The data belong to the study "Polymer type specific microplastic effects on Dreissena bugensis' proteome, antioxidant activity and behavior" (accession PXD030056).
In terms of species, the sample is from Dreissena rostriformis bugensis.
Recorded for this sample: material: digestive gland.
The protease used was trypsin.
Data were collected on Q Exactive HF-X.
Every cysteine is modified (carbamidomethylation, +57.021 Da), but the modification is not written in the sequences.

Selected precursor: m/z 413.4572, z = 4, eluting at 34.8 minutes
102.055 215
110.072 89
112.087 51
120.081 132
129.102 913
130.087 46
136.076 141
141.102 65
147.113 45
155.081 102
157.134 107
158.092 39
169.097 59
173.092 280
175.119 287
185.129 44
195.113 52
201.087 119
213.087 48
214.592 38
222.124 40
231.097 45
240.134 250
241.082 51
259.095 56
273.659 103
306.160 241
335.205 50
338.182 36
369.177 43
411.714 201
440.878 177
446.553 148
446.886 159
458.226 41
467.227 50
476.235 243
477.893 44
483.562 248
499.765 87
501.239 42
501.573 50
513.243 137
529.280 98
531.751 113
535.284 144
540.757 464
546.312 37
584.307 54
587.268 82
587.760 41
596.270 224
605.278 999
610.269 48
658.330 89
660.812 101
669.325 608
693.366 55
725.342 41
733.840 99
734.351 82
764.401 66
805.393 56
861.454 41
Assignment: IAEKEEEFENTRR [0.99]
Modified residues: none
Elemental formula: C69H111N21O26
Mass error: -0.7 ppm
Backbone bonds with an ion: 10 of 12
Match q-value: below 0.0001
Precursor neutral mass: 1649.800 Da
Identified fragments:
102.055,imm. E
112.087,imm. R-NH3
120.081,imm. F
157.134,a2
158.092,y1-NH3
173.092,AE-CO internal
175.119,y1
185.129,b2
201.087,AE internal
231.097,EE-CO internal
241.082,EE-H2O internal
259.095,EE internal
273.659,y4 2+
338.182,y5 2+
411.714,y6 2+
446.553,y10 3+
446.886,y10 3+ 13C
458.226,AEKE internal
467.227,y7-H2O 2+
476.235,y7 2+
501.239,ENTR internal
513.243,y12 3+
529.280,y4-NH3
531.751,y8-H2O 2+
540.757,y8 2+
546.312,y4
596.270,y9-H2O 2+
605.278,y9 2+
658.330,y5-NH3
669.325,y10 2+
733.840,y11 2+
805.393,y6-NH3